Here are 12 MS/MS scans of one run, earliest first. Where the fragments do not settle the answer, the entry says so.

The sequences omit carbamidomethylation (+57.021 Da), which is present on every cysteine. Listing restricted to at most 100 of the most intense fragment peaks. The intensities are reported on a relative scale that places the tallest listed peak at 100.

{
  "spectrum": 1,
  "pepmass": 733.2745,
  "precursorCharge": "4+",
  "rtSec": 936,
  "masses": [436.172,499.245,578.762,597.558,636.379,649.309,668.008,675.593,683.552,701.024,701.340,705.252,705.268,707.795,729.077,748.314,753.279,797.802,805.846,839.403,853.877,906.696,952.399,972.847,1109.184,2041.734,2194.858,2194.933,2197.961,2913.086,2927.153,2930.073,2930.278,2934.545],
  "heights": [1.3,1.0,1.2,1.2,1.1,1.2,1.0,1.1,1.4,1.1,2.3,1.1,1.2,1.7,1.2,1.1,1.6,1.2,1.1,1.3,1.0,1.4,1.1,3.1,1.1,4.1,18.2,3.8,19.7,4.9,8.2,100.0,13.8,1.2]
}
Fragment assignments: 972.847 [y16++] | 2041.734 [y17] | 436.172 [b7-H2O++] | 2930.073 [prec]
Candidates:
#1 DRDYSDHPSGGSYRDSY(+79.97)ESY(+79.97)GNSR - 15%
#2 DRDYSDHPSGGSY(+79.97)RDSYESY(+79.97)GNSR - 10%
#3 DRDYSDHPSGGSY(+79.97)RDSY(+79.97)ESYGNSR - 10%
#4 anything else - 65%

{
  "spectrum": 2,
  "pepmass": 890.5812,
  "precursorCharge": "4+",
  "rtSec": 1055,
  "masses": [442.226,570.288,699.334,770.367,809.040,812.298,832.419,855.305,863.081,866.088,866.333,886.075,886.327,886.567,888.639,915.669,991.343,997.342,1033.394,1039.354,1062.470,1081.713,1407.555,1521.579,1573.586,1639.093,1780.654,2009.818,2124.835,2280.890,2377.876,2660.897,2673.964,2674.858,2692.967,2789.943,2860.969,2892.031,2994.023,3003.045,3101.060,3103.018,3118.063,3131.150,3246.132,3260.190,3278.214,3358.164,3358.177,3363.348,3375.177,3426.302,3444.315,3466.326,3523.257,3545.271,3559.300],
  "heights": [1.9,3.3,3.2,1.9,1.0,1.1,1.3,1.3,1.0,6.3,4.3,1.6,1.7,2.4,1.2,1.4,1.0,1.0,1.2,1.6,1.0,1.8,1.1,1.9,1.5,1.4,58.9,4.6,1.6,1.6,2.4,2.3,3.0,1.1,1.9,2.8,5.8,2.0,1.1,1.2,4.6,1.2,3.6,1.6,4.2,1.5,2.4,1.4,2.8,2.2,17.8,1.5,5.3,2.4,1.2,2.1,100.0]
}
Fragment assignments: 832.419 [y7] | 1062.470 [y9] | 1407.555 [y12] | 2009.818 [y17] | 2124.835 [y18] | 2660.897 [y22] | 2789.943 [y23] | 2860.969 [y24] | 997.342 [y25+++] | 3118.063 [y26] | 3246.132 [y27] | 3375.177 [y28] | 442.226 [b4] | 570.288 [b5] | 699.334 [b6] | 770.367 [b7] | 2280.890 [y20-H3PO4] | 2892.031 [y25-H3PO4] | 3101.060 [y26-NH3] | 3358.164 [y28-NH3] | 1639.093 [y28-H3PO4++] | 3003.045 [b26-H3PO4] | 866.088 [prec-H3PO4++++] | 886.075 [prec-H2O++++] | 886.327 [prec-NH3++++] | 3559.300 [prec] | 866.333 [prec-H3PO4++++ isotope]
Candidates:
#1 ALEQQEAES(+79.97)DS(+79.97)SDTEEKDDDDDDEEDVGKR - 40%
#2 ALEQQEAES(+79.97)DSS(+79.97)DTEEKDDDDDDEEDVGKR - 35%
#3 ALEQQEAESDS(+79.97)S(+79.97)DTEEKDDDDDDEEDVGKR - 10%
#4 anything else - 15%
From protein: Protein MAK16 homolog (MAK16, Q9BXY0)

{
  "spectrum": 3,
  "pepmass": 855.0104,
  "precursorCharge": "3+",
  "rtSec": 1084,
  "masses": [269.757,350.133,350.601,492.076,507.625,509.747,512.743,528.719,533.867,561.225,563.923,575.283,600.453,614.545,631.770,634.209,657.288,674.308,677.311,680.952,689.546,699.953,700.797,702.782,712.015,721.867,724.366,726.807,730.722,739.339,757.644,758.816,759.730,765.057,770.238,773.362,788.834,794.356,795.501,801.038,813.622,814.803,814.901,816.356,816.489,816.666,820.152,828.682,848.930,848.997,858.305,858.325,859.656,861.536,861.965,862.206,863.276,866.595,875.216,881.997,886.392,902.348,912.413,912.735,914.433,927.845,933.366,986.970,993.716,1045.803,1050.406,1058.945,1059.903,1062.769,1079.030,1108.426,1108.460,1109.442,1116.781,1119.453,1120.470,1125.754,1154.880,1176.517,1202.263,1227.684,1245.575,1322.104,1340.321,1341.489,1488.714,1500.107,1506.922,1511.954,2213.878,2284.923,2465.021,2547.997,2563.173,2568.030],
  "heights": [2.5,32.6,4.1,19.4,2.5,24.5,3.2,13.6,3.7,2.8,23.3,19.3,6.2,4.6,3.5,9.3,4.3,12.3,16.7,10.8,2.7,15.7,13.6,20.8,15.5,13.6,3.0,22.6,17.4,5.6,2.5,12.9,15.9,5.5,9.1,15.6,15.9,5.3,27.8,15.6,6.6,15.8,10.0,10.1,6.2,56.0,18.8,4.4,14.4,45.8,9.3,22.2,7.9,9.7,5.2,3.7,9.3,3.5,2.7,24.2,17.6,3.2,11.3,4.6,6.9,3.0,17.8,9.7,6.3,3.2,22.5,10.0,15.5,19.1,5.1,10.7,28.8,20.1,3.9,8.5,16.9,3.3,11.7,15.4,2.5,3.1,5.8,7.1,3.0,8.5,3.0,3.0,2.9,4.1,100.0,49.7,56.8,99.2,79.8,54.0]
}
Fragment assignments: 2213.878 [y17] | 2284.923 [y18] | 816.666 [y19+++] | 350.133 [b3] | 912.413 [b8] | 1176.517 [b10] | 1050.406 [y16-NH3++] | 848.997 [prec-H2O+++]
Candidates:
#1 DYAPPPRDYTY(+79.97)RDY(+79.97)GHSSSR - 15%
#2 DYAPPPRDY(+79.97)TYRDY(+79.97)GHSSSR - 10%
#3 DYAPPPRDYTYRDY(+79.97)GHS(+79.97)SSR - 10%
#4 DYAPPPRDYTYRDY(+79.97)GHSS(+79.97)SR - 10%
#5 anything else - 55%

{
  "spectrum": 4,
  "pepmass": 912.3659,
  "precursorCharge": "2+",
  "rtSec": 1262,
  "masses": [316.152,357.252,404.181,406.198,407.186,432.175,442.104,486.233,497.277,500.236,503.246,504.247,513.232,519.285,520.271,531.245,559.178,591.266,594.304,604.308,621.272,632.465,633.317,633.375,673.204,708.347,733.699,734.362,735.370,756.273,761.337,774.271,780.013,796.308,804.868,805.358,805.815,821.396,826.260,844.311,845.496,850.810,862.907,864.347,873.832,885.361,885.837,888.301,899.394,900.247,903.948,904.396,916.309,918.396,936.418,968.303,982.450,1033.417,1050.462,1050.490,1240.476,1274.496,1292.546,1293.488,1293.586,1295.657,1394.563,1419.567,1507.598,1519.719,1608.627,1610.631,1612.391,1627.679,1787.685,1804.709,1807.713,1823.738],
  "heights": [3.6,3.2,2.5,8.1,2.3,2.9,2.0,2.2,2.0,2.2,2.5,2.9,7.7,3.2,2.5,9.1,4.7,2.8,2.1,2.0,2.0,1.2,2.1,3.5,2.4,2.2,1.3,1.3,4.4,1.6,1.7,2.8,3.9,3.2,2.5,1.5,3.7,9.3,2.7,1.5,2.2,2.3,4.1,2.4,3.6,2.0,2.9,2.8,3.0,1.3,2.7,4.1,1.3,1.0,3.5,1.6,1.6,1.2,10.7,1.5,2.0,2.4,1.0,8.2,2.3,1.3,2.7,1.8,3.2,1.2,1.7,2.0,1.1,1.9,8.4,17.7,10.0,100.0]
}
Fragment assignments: 633.317 [y5] | 734.362 [y6] | 821.396 [y7] | 936.418 [y8] | 1050.462 [y9] | 1293.488 [y10] | 1507.598 [y12] | 1608.627 [y13] | 432.175 [b4] | 531.245 [b5] | 774.271 [b6] | 888.301 [b7] | 918.396 [y8-H2O] | 1033.417 [y9-NH3] | 796.308 [y13-NH3++] | 513.232 [b5-H2O] | 756.273 [b6-H2O] | 404.181 [a4] | 503.246 [a5] | 1823.738 [prec] | 316.152 [TDV internal] | 559.178 [TDVY(+79.97) internal]
Candidates:
#1 SQTDVY(+79.97)NDSTNLACR - 99%
Mods: phosphorylation on Y6 | Theoretical neutral mass: 1822.7193 Da | Backbone bonds with an ion: 9 of 14 | From protein: Spastin (SPAST, Q9UBP0)

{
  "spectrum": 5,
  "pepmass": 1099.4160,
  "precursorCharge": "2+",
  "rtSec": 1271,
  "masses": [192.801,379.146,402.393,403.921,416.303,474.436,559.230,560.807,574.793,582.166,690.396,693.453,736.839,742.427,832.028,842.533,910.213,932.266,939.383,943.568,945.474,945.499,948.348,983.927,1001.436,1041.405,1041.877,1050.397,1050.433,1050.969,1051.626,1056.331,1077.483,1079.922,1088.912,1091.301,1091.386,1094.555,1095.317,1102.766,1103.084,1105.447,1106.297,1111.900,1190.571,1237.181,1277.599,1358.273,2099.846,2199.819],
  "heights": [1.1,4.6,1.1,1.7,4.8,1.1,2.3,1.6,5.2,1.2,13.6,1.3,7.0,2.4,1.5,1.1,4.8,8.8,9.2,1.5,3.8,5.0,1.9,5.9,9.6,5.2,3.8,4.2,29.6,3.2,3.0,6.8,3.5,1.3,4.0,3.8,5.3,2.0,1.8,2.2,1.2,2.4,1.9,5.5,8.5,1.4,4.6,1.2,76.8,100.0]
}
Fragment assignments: 416.303 [y3] | 1190.571 [y11] | 1277.599 [y12] | 1050.433 [prec-H3PO4++]
Candidates:
#1 DS(+79.97)NELS(+79.97)DSAGEEDSADLKR - 45%
#2 DSNELS(+79.97)DS(+79.97)AGEEDSADLKR - 5%
#3 anything else - 50%

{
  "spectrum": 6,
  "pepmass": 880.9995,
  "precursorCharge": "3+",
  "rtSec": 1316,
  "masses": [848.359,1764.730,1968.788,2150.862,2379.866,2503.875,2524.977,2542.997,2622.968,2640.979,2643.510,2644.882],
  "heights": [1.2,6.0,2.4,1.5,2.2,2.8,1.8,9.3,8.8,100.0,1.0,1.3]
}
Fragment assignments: 1968.788 [y15] | 2379.866 [y18] | 2640.979 [prec]
Candidates:
#1 FNDS(+79.97)EGDDTEETEDY(+79.97)RQFRK - 35%
#2 FNDS(+79.97)EGDDTEET(+79.97)EDYRQFRK - 10%
#3 FNDS(+79.97)EGDDT(+79.97)EETEDYRQFRK - 5%
#4 anything else - 50%

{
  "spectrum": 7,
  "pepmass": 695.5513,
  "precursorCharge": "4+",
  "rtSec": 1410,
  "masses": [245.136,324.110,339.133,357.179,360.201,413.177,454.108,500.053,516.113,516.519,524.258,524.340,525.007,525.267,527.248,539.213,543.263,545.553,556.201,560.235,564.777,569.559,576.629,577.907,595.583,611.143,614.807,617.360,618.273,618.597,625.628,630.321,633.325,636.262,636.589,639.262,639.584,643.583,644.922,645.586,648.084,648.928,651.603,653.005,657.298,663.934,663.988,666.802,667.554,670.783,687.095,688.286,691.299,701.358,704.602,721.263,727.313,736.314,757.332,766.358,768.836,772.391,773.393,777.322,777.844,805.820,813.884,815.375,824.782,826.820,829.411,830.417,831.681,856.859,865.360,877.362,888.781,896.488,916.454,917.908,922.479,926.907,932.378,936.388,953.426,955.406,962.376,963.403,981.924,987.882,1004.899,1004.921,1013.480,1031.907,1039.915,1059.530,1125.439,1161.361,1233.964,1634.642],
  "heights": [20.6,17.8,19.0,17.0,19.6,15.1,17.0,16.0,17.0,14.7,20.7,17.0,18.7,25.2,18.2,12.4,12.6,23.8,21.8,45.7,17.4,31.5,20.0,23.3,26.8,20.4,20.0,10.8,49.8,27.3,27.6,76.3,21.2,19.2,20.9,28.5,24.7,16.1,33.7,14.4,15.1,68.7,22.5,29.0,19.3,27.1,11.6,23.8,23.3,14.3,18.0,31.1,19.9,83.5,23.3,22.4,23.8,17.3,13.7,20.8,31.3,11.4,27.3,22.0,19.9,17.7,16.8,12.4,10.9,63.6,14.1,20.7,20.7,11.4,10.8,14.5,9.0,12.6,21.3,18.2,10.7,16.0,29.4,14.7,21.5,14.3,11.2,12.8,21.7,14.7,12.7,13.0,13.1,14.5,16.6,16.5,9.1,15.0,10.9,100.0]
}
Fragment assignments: 630.321 [y7] | 701.358 [y8] | 772.391 [y9] | 829.411 [y10] | 916.454 [y11] | 614.807 [y14++] | 324.110 [b2] | 826.820 [b14++] | 932.378 [b16++] | 1039.915 [b19++] | 736.314 [b21+++] | 1013.480 [y12-NH3] | 611.143 [b4-NH3] | 670.783 [b12-H3PO4++] | 727.313 [b13-H3PO4++] | 1634.642 [b14-H2O] | 777.844 [b14-H3PO4++] | 926.907 [b17-H3PO4++] | 955.406 [b18-H3PO4++] | 691.299 [prec-NH3++++]
Candidates:
#1 S(+79.97)RS(+79.97)HTSEGAHLDITPNSGAAGNSAGPK - 25%
#2 S(+79.97)RSHTS(+79.97)EGAHLDITPNSGAAGNSAGPK - 15%
#3 SRS(+79.97)HTS(+79.97)EGAHLDITPNSGAAGNSAGPK - 15%
#4 SRSHT(+79.97)S(+79.97)EGAHLDITPNSGAAGNSAGPK - 10%
#5 anything else - 35%

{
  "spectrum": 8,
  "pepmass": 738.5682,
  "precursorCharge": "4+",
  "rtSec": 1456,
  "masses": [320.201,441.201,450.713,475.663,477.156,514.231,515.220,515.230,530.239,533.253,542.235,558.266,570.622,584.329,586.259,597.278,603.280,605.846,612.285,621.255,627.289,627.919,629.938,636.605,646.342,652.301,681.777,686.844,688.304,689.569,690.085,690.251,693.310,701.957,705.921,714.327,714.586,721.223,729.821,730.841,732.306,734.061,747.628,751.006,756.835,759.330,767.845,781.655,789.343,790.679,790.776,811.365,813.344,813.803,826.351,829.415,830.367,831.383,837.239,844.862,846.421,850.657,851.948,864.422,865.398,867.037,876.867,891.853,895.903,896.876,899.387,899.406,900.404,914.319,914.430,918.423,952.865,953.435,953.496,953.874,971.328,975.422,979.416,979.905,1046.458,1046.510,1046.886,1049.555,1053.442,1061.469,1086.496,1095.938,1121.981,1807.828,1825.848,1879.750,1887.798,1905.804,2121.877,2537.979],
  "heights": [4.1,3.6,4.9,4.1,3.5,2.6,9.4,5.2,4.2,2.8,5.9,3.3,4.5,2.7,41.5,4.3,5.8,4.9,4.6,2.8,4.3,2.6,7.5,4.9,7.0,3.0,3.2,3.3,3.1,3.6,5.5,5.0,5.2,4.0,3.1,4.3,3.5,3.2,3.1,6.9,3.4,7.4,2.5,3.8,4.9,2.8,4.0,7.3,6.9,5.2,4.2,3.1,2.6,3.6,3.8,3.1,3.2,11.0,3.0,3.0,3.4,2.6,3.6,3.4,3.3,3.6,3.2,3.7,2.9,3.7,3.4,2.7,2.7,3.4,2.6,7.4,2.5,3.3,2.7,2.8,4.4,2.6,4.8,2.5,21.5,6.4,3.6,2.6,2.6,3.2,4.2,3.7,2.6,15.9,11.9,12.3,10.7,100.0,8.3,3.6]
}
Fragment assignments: 646.342 [y6] | 813.344 [y7] | 1905.804 [y17] | 2121.877 [y19] | 789.343 [y21+++] | 515.220 [b5] | 586.259 [b6] | 1046.458 [b10] | 979.416 [y9-H3PO4] | 1807.828 [y17-H3PO4] | 1887.798 [y17-H2O] | 899.406 [b9-H2O] | 693.310 [b14-NH3++] | 558.266 [a6] | 734.061 [prec-H2O++++] | 900.404 [b9-H2O isotope]
Candidates:
#1 RGEGDAPFSEPGTTSTQRPS(+79.97)S(+79.97)PETATK - 55%
#2 RGEGDAPFSEPGTTS(+79.97)TQRPSS(+79.97)PETATK - 10%
#3 RGEGDAPFSEPGT(+79.97)TSTQRPSS(+79.97)PETATK - 5%
#4 RGEGDAPFSEPGTT(+79.97)STQRPSS(+79.97)PETATK - 5%
#5 anything else - 25%

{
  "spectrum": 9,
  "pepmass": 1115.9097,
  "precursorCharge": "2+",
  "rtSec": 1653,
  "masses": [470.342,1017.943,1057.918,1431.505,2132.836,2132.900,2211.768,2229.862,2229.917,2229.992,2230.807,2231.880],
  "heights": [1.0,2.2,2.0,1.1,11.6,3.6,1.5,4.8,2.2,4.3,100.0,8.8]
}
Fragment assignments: 2230.807 [prec]
Candidates:
#1 DY(+79.97)LLSES(+79.97)EDEGDNDGERK - 25%
#2 DY(+79.97)LLS(+79.97)ESEDEGDNDGERK - 20%
#3 DYLLS(+79.97)ES(+79.97)EDEGDNDGERK - 10%
#4 anything else - 45%

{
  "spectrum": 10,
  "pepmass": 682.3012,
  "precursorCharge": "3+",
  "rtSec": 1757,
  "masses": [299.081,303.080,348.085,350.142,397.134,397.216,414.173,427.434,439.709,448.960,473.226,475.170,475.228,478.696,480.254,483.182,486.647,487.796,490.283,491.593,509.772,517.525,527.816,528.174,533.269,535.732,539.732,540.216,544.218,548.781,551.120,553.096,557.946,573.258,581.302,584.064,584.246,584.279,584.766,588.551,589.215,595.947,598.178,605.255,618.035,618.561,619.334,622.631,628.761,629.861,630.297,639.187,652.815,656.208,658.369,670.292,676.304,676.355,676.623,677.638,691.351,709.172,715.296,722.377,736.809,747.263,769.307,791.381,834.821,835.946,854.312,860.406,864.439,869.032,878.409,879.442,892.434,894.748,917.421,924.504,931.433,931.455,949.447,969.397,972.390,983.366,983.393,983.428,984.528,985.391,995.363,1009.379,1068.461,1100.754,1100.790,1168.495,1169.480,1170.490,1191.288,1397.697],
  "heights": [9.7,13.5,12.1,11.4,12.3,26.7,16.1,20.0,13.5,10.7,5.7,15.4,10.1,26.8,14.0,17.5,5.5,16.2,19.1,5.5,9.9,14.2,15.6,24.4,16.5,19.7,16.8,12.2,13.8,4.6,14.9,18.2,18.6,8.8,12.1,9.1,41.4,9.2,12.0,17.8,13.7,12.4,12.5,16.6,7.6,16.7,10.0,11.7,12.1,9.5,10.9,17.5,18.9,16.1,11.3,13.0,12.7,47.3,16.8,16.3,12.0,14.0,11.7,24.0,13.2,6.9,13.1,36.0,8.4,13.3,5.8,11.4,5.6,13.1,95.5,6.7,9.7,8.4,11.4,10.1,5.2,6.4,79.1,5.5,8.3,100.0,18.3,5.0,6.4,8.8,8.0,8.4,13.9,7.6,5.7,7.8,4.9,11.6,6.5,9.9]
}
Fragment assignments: 490.283 [y4] | 619.334 [y5] | 676.355 [y6] | 791.381 [y7] | 878.409 [y8] | 439.709 [y8++] | 949.447 [y9] | 475.228 [y9++] | 589.215 [b4] | 854.312 [b6] | 983.366 [b7] | 584.246 [b9++] | 860.406 [y8-H2O] | 931.433 [y9-H2O] | 892.434 [y16-H2O++] | 483.182 [b7-H2O++] | 539.732 [b8-H2O++] | 540.216 [b8-NH3++] | 769.307 [b13-H2O++] | 676.304 [prec-H2O+++] | 676.623 [prec-NH3+++] | 473.226 [EIET internal] | 480.254 [LTHQ internal]
Candidates:
#1 Y(+79.97)MLTHQELASDGEIETK - 70%
#2 YMLT(+79.97)HQELASDGEIETK - 30%
From protein: Kinesin-like protein KIF23 (KIF23, Q02241)

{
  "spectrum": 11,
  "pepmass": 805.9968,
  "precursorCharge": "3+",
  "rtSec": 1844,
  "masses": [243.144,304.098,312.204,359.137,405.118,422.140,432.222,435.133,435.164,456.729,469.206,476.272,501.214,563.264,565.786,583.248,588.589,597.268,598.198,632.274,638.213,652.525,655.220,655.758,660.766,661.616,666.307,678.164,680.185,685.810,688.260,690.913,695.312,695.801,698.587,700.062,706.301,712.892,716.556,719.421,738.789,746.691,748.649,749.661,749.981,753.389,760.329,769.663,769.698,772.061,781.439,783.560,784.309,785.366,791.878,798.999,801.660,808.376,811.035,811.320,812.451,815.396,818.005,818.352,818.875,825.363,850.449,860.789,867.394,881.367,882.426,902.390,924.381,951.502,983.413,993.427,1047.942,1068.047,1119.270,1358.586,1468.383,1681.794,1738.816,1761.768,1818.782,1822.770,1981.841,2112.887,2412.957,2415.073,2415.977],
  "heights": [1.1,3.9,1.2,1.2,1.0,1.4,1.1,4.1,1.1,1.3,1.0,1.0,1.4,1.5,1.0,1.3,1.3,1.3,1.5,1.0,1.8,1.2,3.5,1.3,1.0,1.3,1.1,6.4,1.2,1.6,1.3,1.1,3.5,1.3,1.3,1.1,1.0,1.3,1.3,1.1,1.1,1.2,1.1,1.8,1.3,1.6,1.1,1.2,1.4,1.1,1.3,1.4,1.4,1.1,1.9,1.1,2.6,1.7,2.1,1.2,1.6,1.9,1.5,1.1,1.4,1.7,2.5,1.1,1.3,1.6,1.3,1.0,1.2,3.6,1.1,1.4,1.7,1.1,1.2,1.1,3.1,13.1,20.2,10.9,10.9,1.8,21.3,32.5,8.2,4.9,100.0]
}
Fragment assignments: 432.222 [y4] | 815.396 [y8] | 655.758 [y11++] | 1761.768 [y16] | 881.367 [y16++] | 1818.782 [y17] | 1981.841 [y18] | 2112.887 [y19] | 748.649 [y20+++] | 304.098 [b3] | 435.133 [b4] | 598.198 [b5] | 655.220 [b6] | 1047.942 [y19-H2O++] | 2415.977 [prec]
Candidates:
#1 DGMMYGPPVGTY(+79.97)HDPSAQEAGR - 90%
Mods: phosphorylation on Y12 | Theoretical neutral mass: 2414.9661 Da | Backbone bonds with an ion: 8 of 21 | From protein: Transcription factor 20 (TCF20, Q9UGU0)

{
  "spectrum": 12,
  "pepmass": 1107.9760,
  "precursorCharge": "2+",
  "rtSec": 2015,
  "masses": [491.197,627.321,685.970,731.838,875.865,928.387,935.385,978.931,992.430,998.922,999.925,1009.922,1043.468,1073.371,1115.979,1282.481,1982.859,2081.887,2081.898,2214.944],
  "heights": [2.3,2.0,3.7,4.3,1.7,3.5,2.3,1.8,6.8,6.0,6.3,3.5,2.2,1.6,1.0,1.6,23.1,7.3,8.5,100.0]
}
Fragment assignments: 491.197 [y4] | 998.922 [y17++] | 627.321 [b6] | 1982.859 [b17] | 2081.898 [b18] | 2214.944 [prec]
Candidates:
#1 FAPPVDRPAPTY(+79.97)SNMEEVD - 75%
#2 FAPPVDRPAPTYS(+79.97)NMEEVD - 10%
#3 FAPPVDRPAPT(+79.97)YSNMEEVD - 5%

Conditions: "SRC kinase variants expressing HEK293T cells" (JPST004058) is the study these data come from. The sample was prepared from Homo sapiens. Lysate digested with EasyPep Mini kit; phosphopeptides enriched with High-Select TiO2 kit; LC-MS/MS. Sample conditions: strain: HEK293T; material: cell lysate; extract: TiO2 phosphopeptide enrichment. Digestion was done with trypsin.